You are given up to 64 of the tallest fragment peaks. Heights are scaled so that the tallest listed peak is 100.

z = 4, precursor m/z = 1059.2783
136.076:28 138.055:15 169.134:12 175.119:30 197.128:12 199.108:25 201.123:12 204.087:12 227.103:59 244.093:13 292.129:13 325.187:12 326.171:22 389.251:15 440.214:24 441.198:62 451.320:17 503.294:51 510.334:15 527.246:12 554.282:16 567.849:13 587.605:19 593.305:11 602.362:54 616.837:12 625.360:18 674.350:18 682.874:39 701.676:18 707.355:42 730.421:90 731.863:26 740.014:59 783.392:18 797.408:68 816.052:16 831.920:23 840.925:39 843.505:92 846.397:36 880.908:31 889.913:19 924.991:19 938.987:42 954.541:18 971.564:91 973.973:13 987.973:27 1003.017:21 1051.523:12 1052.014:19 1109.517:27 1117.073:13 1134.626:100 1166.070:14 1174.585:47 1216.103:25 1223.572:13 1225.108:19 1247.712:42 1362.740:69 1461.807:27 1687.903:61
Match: [TMTpro]-RK[TMTpro]GS[Phospho]DDDGGDSPVQDIDTPEVDLYQLQVNTLR, very high, 99%
Formula: C164[13C]14H288N45[15N]4O67P; Theoretical neutral mass: 4233.0724 Da; Explained intensity: 86%; Cleavages seen: 22 of 31; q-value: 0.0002; From protein: Histone deacetylase complex subunit SAP30 (SAP30, O75446); Position in protein: 128-159; Measured neutral mass: 4233.084 Da; Order taken from the database: R1-D5, G8-D10, P12-V13, P19-E20, T30-L31
Fragment matches: 1134.626 [y9] | 843.505 [y7] | 971.564 [y8] | 730.421 [y6] | 1362.740 [y11] | 797.408 [b10-H3PO4^2] | 441.198 [internal-PEVD] | 1687.903 [y14] | 227.103 [internal-PE] | 740.014 [b15^3] | 602.362 [y5] | 503.294 [y4] | 1174.585 [b17-H3PO4^2] | 938.987 [b13-H3PO4^2] | 1247.712 [y10] | 682.874 [b7-H3PO4^2] | 840.925 [b11-H3PO4^2] | 846.397 [b10^2] | 880.908 [b11-H2O^2] | 175.119 [y1] | 136.076 [Y immonium] | 1109.517 [b15^2] | 1461.807 [y12] | 987.973 [b13^2] | 731.863 [b7^2] | 199.108 [internal-TP] | 440.214 [internal-PVQD] | 326.171 [internal-PEV] | 1003.017 [b14-H3PO4^2] | 889.913 [b11^2] | 1225.108 [b18-H3PO4^2] | 625.360 [b6-H3PO4^2] | 701.676 [b14^3] | 954.541 [y8-NH3] | 674.350 [b6^2] | 816.052 [b17^3] | 554.282 [internal-PEVDL] | 510.334 [b4-H3PO4^2] | 389.251 [y3] | 1166.070 [b16^2] | 1223.572 [b17^2] | 567.849 [b5-H3PO4^2] | 1117.073 [b16-H3PO4^2] | 292.129 [internal-YQ] | 244.093 [internal-QD] | 616.837 [b5^2] | 169.134 [internal-PV-CO] | 325.187 [internal-PVQ] | 197.128 [internal-PV]

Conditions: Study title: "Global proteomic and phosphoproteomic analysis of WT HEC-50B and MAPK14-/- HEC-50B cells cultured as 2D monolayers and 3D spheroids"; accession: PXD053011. organism=Homo sapiens. The sample: strain: HEC-50B; material: cells; time: 12 days culture; extract: phosphopeptides (Fe-NTA enrichment); mixed conditions: wild type and MAPK14 knockout, 2D monolayer and 3D spheroid; fraction: 4. Protease for the digest: trypsin. Acquisition: HCD on Orbitrap Exploris 480.